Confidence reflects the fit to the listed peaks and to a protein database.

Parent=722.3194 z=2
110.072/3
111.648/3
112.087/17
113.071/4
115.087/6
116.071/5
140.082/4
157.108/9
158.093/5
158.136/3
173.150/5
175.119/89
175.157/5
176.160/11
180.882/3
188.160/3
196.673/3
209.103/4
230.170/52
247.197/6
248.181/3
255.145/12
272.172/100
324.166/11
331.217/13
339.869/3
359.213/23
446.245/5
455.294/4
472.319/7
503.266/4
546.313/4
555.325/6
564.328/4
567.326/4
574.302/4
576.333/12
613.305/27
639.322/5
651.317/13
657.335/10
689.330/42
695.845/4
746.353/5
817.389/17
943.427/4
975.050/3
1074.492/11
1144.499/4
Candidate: unidentified
Measured neutral mass: 1442.624 Da

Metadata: Sampled organism(s): Homo sapiens. Recorded for this sample: strain: MCF-7; material: cells; mixed conditions: estrogen; estrogen plus rapamycin. Measurements were performed with Q Exactive as the instrument.